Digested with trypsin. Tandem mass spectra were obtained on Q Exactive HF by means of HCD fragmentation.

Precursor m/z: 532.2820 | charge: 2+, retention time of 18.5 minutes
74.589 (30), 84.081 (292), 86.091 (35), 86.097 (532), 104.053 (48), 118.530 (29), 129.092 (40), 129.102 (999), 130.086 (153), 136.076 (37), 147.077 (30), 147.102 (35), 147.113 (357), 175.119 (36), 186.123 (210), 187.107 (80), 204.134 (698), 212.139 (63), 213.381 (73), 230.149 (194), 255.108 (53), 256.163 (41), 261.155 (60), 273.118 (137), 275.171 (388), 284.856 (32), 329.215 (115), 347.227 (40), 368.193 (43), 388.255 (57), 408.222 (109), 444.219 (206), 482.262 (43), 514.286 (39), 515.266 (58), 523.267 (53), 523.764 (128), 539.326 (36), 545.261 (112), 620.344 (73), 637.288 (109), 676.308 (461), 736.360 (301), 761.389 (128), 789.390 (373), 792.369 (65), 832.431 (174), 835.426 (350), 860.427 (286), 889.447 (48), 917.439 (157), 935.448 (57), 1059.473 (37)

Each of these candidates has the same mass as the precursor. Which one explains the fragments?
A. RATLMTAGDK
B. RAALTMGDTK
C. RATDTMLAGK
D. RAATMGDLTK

Select C (RATDTMLAGK).

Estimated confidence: confident
Ion assignments:
| m/z | ion |
|---|---|
| 84.081 | Imm-K-NH3 |
| 86.097 | Imm-L/I |
| 104.053 | Imm-M |
| 129.102 | y1-H2O |
| 130.086 | y1-NH3 |
| 147.113 | y1 |
| 186.123 | y2-H2O |
| 187.107 | y2-NH3 |
| 204.134 | y2 |
| 275.171 | y3 |
| 388.255 | y4 |
| 444.219 | b4 |
| 523.764 | prec-NH3²⁺ |
| 545.261 | b5 |
| 620.344 | y6 |
| 676.308 | b6 |
| 789.390 | b7 |
| 832.431 | a8 |
| 860.427 | b8 |
| 889.447 | y9-H2O |